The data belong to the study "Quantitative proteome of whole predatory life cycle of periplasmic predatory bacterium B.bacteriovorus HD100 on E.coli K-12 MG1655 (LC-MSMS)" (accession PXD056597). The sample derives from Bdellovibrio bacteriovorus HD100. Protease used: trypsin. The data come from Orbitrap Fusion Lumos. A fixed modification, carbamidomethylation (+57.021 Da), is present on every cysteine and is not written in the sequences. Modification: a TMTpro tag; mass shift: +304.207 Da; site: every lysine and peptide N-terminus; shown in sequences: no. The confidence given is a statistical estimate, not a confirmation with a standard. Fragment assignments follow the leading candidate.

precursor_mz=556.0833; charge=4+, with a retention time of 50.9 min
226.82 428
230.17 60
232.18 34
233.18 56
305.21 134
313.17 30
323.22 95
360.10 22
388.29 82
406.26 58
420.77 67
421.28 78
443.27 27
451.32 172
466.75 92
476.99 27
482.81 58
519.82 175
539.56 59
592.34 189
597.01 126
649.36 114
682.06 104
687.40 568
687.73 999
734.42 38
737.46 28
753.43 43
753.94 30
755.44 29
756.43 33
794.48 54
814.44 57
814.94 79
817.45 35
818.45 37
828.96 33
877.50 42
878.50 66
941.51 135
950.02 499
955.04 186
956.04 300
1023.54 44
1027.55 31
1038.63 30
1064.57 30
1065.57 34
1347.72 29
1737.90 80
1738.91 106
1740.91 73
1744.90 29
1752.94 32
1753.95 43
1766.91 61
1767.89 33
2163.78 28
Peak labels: 451.32: y1, 1038.63: y6, 519.82: y6++, 406.26: b1, 592.34: b5++, 649.36: b6++, 734.42: b8++, 737.46: y3-NH3, 794.48: y4-NH3, 305.21: tag ion
Candidate: TTEKDNLGFRK
Estimated probability: 99%
Also possible: none
Modifications: only the fixed ones
Monoisotopic mass: 2220.3048 Da
Precursor mass error: -0.3 ppm
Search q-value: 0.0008
Source protein: Putative lipoprotein (Bd2031, Q6MLH9)
Taxon: Bdellovibrio bacteriovorus